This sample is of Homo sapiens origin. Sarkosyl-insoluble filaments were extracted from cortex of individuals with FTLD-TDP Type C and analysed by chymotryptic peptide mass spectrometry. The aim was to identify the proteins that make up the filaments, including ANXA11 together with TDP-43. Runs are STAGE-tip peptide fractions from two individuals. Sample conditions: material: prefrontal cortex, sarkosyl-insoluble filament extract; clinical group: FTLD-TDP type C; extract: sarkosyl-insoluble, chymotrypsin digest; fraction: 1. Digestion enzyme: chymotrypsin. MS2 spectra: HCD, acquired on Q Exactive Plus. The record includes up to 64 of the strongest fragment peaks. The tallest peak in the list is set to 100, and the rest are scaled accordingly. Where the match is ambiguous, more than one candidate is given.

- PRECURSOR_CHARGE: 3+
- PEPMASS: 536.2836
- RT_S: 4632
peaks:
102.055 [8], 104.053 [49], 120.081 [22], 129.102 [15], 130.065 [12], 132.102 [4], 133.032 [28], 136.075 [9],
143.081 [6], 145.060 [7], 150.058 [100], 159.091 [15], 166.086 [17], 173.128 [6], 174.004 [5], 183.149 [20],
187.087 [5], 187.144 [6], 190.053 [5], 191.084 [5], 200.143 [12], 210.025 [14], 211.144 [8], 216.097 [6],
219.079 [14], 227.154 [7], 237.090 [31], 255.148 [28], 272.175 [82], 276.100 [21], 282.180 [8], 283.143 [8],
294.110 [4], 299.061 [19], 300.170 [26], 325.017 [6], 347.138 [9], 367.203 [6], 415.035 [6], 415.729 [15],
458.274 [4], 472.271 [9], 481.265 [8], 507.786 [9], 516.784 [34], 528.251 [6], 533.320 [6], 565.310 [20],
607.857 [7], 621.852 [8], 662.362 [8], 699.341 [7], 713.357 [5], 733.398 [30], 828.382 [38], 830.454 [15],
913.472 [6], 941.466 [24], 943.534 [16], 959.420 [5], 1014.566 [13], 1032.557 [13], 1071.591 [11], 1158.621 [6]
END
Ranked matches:
1. WLPKAHVEAPIAGSM 99%
Chemical formula: C74H115N19O19S | Precursor mass error: -3.0 ppm | Explained intensity: 52% | Backbone bonds with an ion: 8 of 14 | From protein: NADH-ubiquinone oxidoreductase chain 4 (MT-ND4, P03905) | Species: Homo sapiens | Measured neutral mass: 1605.829 Da | Cleavage: one end was not made by the enzyme | Order not fixed by the main ion series: W1-L2, P3-E8
Ion assignments: 150.058: y1+ | 272.175: a2+ | 104.053: M immonium | 516.784: b9++ | 237.090: y2+ | 300.170: b2+ | 276.100: y3-H2O+ | 565.310: b10++ | 183.149: internal-LP-CO | 159.091: W immonium | 219.079: y2-H2O+ | 1032.557: b9+ | 347.138: y4-H2O+ | 211.144: internal-LP | 621.852: b11++ | 102.055: E immonium | 282.180: internal-API | 662.362: internal-PKAHVE | 481.265: b8++ | 145.060: internal-GS | 533.320: internal-PKAHV | 216.097: internal-AGS | 294.110: y3+